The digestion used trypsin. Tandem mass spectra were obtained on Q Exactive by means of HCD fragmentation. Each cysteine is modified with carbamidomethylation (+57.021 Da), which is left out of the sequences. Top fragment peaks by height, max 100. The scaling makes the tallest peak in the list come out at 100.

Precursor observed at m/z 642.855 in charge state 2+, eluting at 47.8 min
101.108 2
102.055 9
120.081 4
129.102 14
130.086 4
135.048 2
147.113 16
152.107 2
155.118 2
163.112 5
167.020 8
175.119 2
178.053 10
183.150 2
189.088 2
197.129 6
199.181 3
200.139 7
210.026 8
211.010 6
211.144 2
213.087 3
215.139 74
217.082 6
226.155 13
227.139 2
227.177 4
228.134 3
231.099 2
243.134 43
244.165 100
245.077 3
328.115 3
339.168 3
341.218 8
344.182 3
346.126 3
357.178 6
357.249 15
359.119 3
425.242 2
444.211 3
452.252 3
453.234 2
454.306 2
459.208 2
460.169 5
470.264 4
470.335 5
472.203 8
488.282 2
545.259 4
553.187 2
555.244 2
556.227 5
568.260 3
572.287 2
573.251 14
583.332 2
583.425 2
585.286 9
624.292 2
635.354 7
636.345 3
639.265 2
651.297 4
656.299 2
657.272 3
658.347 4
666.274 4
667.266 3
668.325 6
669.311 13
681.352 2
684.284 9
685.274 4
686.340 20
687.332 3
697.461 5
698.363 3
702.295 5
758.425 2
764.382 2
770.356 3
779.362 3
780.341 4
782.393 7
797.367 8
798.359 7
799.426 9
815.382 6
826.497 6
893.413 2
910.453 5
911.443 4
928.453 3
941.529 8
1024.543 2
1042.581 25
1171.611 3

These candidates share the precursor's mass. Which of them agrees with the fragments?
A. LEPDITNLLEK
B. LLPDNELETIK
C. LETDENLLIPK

Answer: C (LETDENLLIPK).

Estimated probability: 99%
What each peak is:
y(2): 244.165
a(2): 215.139
b(2): 243.134
y(9): 1042.581
y(1): 147.113
y(3): 357.249
y(1)-H2O: 129.102
y(2)-H2O: 226.155
b(6)-H2O: 684.284
immonium E: 102.055
y(8): 941.529
int(DENL): 472.203
b(7)-H2O: 797.367
int(NLL): 341.218
int(NL-CO): 200.139
b(7)-NH3: 798.359
b(7): 815.382
int(ENL): 357.178
y(7): 826.497
int(TD): 217.082
y(6): 697.461
y(4): 470.335
b(6): 702.295
b(8)-H2O: 910.453
int(TDEN): 460.169
int(ENLL): 470.264
b(8)-NH3: 911.443
y(1)-NH3: 130.086
b(6)-NH3: 685.274
int(LL): 227.177
int(DEN): 359.119
y(10): 1171.611
b(8): 928.453
b(3): 344.182
int(ETD): 346.126
int(NL): 228.134
int(DE): 245.077
int(ETD-H2O): 328.115
int(LL-CO): 199.181
int(ENL-H2O): 339.168
int(ET-H2O): 213.087
int(IP): 211.144
int(IP-CO): 183.150
int(ET): 231.099
y(5): 583.425
immonium K: 101.108
y(2)-NH3: 227.139
int(TD-CO): 189.088
int(NLLI): 454.306
b(4): 459.208